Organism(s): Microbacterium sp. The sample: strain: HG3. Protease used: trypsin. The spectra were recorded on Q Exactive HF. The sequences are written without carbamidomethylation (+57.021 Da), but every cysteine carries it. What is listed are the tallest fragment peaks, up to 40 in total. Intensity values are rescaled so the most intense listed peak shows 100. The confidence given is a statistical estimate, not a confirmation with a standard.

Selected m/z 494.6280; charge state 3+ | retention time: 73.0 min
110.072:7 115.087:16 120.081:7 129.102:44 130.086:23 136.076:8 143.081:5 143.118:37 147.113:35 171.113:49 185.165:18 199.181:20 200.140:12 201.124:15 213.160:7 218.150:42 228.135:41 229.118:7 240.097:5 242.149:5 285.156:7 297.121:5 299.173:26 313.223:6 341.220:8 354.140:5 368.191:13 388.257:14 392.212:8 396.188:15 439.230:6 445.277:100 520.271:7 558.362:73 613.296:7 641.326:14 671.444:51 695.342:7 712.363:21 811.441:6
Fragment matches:
147.11	y1+
218.15	y2+
388.26	y4+
445.28	y5+
558.36	y6+
671.44	y7+
171.11	b2+
641.33	b7+
712.36	b8+
129.10	y1-H2O+
130.09	y1-NH3+
200.14	y2-H2O+
201.12	y2-NH3+
313.22	y3-H2O+
695.34	b8-NH3+
143.12	a2+
185.17	internal VL-CO
213.16	internal VL
228.14	internal GAV
229.12	internal VE
242.15	internal GLA
285.16	internal GGAV
299.17	internal GGLA
341.22	internal GAVL
Candidates, best first:
* VAVEQGGAVLLGGLAK [secure, 99%]
Elemental formula: C66H116N18O20; Calculated mass: 1480.8613 Da; Precursor mass error: +0.6 ppm; Intensity explained: 83%; Bond coverage: 9 of 15; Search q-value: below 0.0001; Observed mass: 1480.862 Da; Residues whose order the peaks leave open: V1-A2, V3-G7, G13-L14